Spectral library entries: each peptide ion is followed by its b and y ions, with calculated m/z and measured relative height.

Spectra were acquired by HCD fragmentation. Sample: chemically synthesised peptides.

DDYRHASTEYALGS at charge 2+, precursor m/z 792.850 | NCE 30
* 106.050  1 (y1)
* 163.071  3 (y2)
* 276.155  5 (y3)
* 347.193  2 (y4)
* 423.180  4 (b7²⁺)
* 473.704  5 (b8²⁺)
* 510.256  2 (y5)
* 538.226  76 (b9²⁺)
* 550.226  3 (b4)
* 619.757  92 (b10²⁺)
* 655.276  100 (b11²⁺)
* 687.284  4 (b5)
* 711.818  10 (b12²⁺)
* 740.329  5 (b13²⁺)
* 758.322  8 (b6)
* 845.354  5 (b7)
* 946.401  2 (b8)
* 1075.444  15 (b9)
* 1238.507  5 (b10)
* 1309.544  14 (b11)
* 1422.628  2 (b12)

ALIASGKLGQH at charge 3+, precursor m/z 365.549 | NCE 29
* 156.077  66 (y1)
* 185.128  75 (b2)
* 227.624  1 (y4²⁺)
* 284.135  3 (y2)
* 291.672  8 (y5²⁺)
* 298.213  4 (b3)
* 320.182  15 (y6²⁺)
* 341.157  30 (y3)
* 363.698  66 (y7²⁺)
* 399.217  100 (y8²⁺)
* 454.241  35 (y4)
* 455.759  31 (y9²⁺)
* 512.301  2 (y10²⁺)
* 582.336  7 (y5)
* 639.357  25 (y6)
* 726.389  68 (y7)
* 797.426  54 (y8)

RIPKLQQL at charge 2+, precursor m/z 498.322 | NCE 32
* 132.102  16 (y1)
* 260.160  27 (y2)
* 270.192  87 (b2)
* 304.716  8 (b5²⁺)
* 367.245  15 (b3)
* 368.745  20 (b6²⁺)
* 388.219  5 (y3)
* 432.774  20 (b7²⁺)
* 495.340  53 (b4)
* 501.303  6 (y4)
* 608.424  64 (b5)
* 726.451  29 (y6)
* 736.483  100 (b6)

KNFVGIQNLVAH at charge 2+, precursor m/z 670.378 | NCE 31
* 156.077  100 (y1)
* 227.114  56 (y2)
* 243.145  11 (b2)
* 326.182  13 (y3)
* 390.214  10 (b3)
* 439.266  5 (y4)
* 451.248  6 (b8²⁺)
* 489.282  13 (b4)
* 507.790  6 (b9²⁺)
* 546.303  2 (b5)
* 553.309  9 (y5)
* 659.388  9 (b6)
* 681.368  11 (y6)
* 787.446  4 (b7)
* 794.452  5 (y7)
* 851.473  38 (y8)
* 901.489  7 (b8)
* 950.542  17 (y9)
* 1014.573  12 (b9)
* 1097.610  16 (y10)
* 1113.641  12 (b10)
* 1184.679  19 (b11)
* 1211.653  15 (y11)